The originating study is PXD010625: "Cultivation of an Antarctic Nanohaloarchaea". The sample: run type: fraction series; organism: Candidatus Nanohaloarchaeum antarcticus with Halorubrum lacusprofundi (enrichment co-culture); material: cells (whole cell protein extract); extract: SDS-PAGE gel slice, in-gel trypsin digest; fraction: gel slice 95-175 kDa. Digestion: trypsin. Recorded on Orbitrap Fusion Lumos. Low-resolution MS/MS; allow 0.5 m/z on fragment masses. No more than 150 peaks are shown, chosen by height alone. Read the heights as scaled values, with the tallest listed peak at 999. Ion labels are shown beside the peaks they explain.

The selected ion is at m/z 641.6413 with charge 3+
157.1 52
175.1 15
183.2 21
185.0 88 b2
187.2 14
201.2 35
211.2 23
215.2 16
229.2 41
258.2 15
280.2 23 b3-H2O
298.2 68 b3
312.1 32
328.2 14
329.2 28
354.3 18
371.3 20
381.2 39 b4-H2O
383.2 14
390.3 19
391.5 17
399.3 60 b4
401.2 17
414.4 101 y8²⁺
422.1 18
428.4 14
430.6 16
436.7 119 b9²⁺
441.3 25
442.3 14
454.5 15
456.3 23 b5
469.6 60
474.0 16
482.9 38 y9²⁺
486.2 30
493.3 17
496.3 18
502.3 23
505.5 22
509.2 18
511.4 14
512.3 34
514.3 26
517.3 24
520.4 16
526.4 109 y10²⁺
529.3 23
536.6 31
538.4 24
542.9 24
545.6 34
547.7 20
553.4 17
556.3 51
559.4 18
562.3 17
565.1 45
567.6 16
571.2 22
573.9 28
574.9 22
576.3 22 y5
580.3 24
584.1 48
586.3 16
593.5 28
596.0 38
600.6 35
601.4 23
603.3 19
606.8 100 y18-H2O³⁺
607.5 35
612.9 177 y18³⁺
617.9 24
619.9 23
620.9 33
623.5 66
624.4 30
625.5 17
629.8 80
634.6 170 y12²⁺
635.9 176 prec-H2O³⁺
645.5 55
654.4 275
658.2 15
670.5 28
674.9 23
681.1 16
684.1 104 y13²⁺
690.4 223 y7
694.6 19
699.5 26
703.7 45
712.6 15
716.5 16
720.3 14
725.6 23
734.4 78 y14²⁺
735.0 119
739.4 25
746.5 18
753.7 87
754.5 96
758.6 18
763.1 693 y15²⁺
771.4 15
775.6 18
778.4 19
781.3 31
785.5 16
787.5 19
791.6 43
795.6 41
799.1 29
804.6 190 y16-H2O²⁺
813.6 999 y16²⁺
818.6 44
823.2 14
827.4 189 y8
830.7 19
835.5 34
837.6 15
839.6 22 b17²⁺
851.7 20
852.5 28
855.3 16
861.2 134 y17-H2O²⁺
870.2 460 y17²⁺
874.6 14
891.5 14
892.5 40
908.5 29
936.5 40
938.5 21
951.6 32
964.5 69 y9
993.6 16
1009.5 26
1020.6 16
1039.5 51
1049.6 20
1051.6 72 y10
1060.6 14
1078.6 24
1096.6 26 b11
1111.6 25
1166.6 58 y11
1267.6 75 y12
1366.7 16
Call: SPLTGTVTDSHHGGWSGAR (confident, 99%)
PTMs: none
Calculated monoisotopic mass: 1921.9031 Da
Precursor mass error: -0.5 ppm
Matched intensity: 57%
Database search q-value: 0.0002
Measured neutral mass: 1921.902 Da
Order not fixed by the main ion series: W15-G17, A18-R19